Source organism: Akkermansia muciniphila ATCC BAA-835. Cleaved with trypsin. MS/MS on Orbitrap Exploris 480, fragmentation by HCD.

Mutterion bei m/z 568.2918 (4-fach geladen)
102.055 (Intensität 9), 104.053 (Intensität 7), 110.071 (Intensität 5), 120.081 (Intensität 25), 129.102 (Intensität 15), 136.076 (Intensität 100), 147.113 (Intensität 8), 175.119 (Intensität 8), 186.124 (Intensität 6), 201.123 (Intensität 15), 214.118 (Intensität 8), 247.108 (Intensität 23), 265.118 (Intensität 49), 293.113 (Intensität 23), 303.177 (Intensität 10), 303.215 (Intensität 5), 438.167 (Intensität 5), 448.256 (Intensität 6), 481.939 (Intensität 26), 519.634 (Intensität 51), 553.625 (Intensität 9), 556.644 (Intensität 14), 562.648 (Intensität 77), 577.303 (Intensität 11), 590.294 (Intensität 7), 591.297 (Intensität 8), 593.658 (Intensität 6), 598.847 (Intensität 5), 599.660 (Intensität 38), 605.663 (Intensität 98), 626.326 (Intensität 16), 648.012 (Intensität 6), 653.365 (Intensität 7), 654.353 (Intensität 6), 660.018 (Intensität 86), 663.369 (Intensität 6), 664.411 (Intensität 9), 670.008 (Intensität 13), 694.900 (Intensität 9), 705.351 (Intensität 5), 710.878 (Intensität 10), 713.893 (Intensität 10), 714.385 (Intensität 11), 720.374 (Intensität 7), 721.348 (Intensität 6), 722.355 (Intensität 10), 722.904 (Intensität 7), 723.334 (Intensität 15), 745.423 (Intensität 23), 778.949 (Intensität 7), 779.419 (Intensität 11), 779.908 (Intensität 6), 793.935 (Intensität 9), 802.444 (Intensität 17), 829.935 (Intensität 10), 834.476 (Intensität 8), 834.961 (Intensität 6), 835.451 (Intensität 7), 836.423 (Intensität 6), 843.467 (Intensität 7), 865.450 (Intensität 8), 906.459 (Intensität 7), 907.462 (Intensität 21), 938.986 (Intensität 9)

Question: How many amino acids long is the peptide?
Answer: 18 residues in total.

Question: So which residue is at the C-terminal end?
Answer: Arginine, written R.

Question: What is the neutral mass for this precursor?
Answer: 2269.138 Da, the result of (m/z minus 1.00728) times 4.

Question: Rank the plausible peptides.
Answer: EYYEELTETVRVGLREQR
Match confidence: 99%

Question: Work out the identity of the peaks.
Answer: immonium Y = 136.076, y15(3+) = 605.663, y16(3+) = 660.018, y14(3+) = 562.648, y13(3+) = 519.634, a2 = 265.118, y12(3+) = 481.939, b2 = 293.113, TV internal = 201.123, y2 = 303.177, y12-NH3(2+) = 713.893, a1 = 102.055, y1 = 175.119, y14(2+) = 843.467, y13(2+) = 778.949, y11-NH3(2+) = 663.369, y11(3+) = 448.256, y14-NH3(2+) = 834.961, y10-NH3(2+) = 598.847, b3-H2O = 438.167

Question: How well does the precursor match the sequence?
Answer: The error is +1.9 ppm, given a calculated m/z of 568.2907.

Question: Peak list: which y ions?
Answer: y1, y2, y11, y12, y13, y14, y15 and y16.

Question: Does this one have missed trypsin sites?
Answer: 2, located after R11 and R15.

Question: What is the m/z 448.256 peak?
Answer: Assignment for m/z 448.256: y11(3+), i.e. the last 11 residues (ETVRVGLREQR), charge 3+.